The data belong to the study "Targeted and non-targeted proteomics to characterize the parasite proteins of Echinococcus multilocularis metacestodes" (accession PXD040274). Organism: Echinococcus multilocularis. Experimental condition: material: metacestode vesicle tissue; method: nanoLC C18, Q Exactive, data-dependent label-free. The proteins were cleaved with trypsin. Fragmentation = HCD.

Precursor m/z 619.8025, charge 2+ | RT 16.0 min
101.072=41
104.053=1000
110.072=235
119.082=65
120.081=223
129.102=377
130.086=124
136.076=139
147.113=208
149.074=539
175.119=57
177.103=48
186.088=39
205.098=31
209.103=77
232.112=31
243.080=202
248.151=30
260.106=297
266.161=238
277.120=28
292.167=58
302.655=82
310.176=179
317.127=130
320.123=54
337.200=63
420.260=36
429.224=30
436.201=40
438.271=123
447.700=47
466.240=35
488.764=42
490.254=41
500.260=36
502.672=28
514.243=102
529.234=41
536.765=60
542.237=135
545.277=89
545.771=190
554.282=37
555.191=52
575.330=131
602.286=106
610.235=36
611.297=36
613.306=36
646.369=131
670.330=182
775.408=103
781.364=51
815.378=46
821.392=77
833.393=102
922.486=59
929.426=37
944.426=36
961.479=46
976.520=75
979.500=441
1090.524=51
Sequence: MQGFEAHKYK
Certainty: 99%
PTMs: none; Chemical formula: C56H83N15O15S; Precursor error: -0.8 ppm; Matched intensity: 71%; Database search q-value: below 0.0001; Protein: Citrate transport protein (EmuJ_000902600, A0A068YA31); Neutral mass: 1237.590 Da; Stretches of unproven order: none
Assigned peaks:
101.072=41 <imm Q>
104.053=1000 <imm M>
110.072=235 <imm H>
119.082=65 <none>
120.081=223 <imm F>
129.102=377 <y1-H2O>
130.086=124 <y1-NH3>
136.076=139 <imm Y>
147.113=208 <y1>
149.074=539 <none>
175.119=57 <none>
177.103=48 <int. GF-CO>
186.088=39 <int. QG>
205.098=31 <int. GF>
209.103=77 <int. AH>
232.112=31 <a2>
243.080=202 <b2-NH3>
248.151=30 <none>
260.106=297 <b2>
266.161=238 <int. HK>
277.120=28 <int. FE>
292.167=58 <y2-H2O>
302.655=82 <none>
310.176=179 <y2>
317.127=130 <b3>
320.123=54 <none>
337.200=63 <int. AHK>
420.260=36 <y3-H2O>
429.224=30 <int. HKY>
436.201=40 <none>
438.271=123 <y3>
447.700=47 <none>
466.240=35 <int. EAHK>
488.764=42 <none>
490.254=41 <y8^2+>
500.260=36 <int. AHKY>
502.672=28 <none>
514.243=102 <none>
529.234=41 <none>
536.765=60 <none>
542.237=135 <none>
545.277=89 <y9-H2O^2+>
545.771=190 <y9-NH3^2+>
554.282=37 <y9^2+>
555.191=52 <none>
575.330=131 <y4>
602.286=106 <none>
610.235=36 <none>
611.297=36 <none>
613.306=36 <none>
646.369=131 <y5>
670.330=182 <none>
775.408=103 <y6>
781.364=51 <none>
815.378=46 <none>
821.392=77 <none>
833.393=102 <none>
922.486=59 <y7>
929.426=37 <b8>
944.426=36 <none>
961.479=46 <none>
976.520=75 <none>
979.500=441 <y8>
1090.524=51 <y9-NH3>